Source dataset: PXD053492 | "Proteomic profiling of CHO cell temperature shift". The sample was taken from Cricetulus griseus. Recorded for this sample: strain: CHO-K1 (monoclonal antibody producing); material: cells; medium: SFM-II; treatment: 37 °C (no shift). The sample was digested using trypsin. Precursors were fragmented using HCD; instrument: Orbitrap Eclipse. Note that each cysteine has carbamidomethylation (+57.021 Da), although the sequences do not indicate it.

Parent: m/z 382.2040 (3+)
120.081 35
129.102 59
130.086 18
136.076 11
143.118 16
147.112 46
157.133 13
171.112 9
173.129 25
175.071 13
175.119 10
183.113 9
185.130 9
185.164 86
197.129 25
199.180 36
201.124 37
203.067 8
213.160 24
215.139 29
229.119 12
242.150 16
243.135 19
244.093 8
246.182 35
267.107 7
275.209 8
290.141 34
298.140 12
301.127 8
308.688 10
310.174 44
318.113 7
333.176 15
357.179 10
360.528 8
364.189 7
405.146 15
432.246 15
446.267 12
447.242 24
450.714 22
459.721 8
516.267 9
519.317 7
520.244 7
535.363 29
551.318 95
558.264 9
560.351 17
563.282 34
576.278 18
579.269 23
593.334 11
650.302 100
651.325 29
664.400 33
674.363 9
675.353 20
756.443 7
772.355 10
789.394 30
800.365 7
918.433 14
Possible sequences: {"ILENVEHYK": "99%"}
Mods: none
Elemental formula: C52H81N13O16
Calculated monoisotopic mass: 1143.5924 Da
Bonds covered: 8 of 8
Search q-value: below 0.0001
Precursor neutral mass: 1143.590 Da
Interpreted peaks:
  147.112 y1 +K
  310.174 y2 +Y
  447.242 y3 +H
  576.278 y4 +E
  675.353 y5 +V
  789.394 y6 +N
  918.433 y7 +E
  459.721 y7²⁺
  516.267 y8²⁺ +L
  129.102 y1-H2O
  130.086 y1-NH3
  558.264 y4-H2O
  772.355 y6-NH3
  450.714 y7-H2O²⁺
  551.318 b5-H2O
  199.180 a2
  357.179 int LEN
  136.076 Imm-Y